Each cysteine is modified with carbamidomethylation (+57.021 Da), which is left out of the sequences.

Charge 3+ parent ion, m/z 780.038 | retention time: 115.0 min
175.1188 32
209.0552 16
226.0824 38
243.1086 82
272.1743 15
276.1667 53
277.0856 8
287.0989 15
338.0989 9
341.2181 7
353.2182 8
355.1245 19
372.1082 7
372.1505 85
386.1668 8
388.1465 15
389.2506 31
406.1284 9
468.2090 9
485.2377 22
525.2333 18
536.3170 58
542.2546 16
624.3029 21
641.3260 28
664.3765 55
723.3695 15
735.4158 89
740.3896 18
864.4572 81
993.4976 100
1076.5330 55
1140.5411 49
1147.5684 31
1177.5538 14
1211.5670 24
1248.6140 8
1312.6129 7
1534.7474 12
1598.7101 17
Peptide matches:
#1 NQEIGVVGGGDTAM(ox)EEAQFLTR: 99%
PTMs: oxidation on M14
Chemical formula: C97H156N28O37S
Share of listed intensity explained: 91%
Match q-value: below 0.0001
Protein match: Thioredoxin reductase (B9G79_16505, A0A1Z3NC99)
Peak annotations: 993.50: y8, 735.42: y6, 372.15: b3, 243.11: b2, 864.46: y7, 536.32: y4, 664.38: y5, 1076.53: y9-CH4SO, 276.17: y2, 1140.54: y9, 226.08: b2-NH3, 175.12: y1, 1147.57: y10-CH4SO, 389.25: y3, 641.33: b6, 1211.57: y10, 485.24: b4, 624.30: b6-NH3, 355.12: b3-NH3, 525.23: b5-NH3, 740.39: b7, 1598.71: y15, 542.25: b5, 287.10: internal GGGD, 723.37: b7-NH3, 468.21: b4-NH3, 406.13: internal M(ox)EE, 1248.61: y11-CH4SO, 277.09: internal M(ox)E, 1312.61: y11

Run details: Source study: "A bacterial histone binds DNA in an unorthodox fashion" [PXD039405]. The sample: organism: Bdellovibrio bacteriovorus; material: cells; extract: whole cell extract; method: Q Exactive, HCD, 120 min gradient. Enzyme: trypsin. The data were collected using HCD fragmentation.